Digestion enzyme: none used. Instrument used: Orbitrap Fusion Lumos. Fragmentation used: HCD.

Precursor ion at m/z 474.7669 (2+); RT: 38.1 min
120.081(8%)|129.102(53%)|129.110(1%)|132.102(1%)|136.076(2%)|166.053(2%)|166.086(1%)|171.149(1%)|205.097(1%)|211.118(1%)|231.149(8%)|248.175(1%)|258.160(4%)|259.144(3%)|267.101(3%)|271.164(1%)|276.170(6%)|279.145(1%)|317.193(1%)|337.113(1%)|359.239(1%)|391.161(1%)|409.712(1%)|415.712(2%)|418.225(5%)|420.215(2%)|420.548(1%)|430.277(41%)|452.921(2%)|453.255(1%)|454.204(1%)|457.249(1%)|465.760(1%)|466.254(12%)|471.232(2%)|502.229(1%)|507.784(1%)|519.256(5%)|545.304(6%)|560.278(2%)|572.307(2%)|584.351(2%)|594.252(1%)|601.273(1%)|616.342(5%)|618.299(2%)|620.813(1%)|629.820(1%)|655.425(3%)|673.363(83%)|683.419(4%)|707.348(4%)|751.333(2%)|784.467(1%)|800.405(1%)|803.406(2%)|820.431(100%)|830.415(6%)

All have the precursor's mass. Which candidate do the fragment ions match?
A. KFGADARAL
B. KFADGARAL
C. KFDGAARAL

A, which is KFGADARAL. Ion matches (b and y): 9 for A, 7 for B and 7 for C.

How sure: 0.99
Annotation:
820.431 → y8
673.363 → y7
430.277 → y4
466.254 → prec-NH3²⁺
120.081 → Imm-F
276.170 → b2
545.304 → y5
519.256 → b5
616.342 → y6
258.160 → b2-H2O
259.144 → b2-NH3
803.406 → y8-NH3
205.097 → int(FG)
248.175 → a2
465.760 → prec-H2O²⁺
502.229 → b5-NH3
391.161 → int(FGAD)
359.239 → y3
800.405 → b8-NH3
132.102 → y1